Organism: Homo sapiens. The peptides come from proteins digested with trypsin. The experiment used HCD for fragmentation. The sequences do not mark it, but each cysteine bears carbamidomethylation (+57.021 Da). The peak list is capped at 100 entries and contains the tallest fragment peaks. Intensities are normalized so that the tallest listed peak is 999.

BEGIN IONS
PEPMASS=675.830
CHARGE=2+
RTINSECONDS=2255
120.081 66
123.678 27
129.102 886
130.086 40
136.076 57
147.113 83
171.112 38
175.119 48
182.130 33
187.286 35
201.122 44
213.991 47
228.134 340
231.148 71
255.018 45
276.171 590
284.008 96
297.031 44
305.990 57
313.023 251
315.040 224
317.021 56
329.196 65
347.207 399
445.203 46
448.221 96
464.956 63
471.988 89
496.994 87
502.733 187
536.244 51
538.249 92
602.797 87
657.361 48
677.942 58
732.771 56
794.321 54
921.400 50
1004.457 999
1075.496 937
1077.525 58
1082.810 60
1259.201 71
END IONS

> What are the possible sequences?
FKAPIEEMEEK
Match confidence: 99%

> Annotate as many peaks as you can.
immonium F 120.08
y1-H2O 129.10
y1-NH3 130.09
y1 147.11
b2 276.17
b3-H2O 329.20
b3 347.21
y7-H2O 2+ 445.20
y8 2+ 502.73
y4 536.24
y6 794.32
y8 1004.46
b9 1075.50

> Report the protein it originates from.
Protein phosphatase 1 regulatory inhibitor subunit 16B (PPP1R16B, Q96T49), residues 549 to 559.

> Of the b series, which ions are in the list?
b2, b3 and b9.

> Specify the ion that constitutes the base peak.
That peak, m/z 1004.457, is y8: the last 8 residues (PIEEMEEK), charge 1+.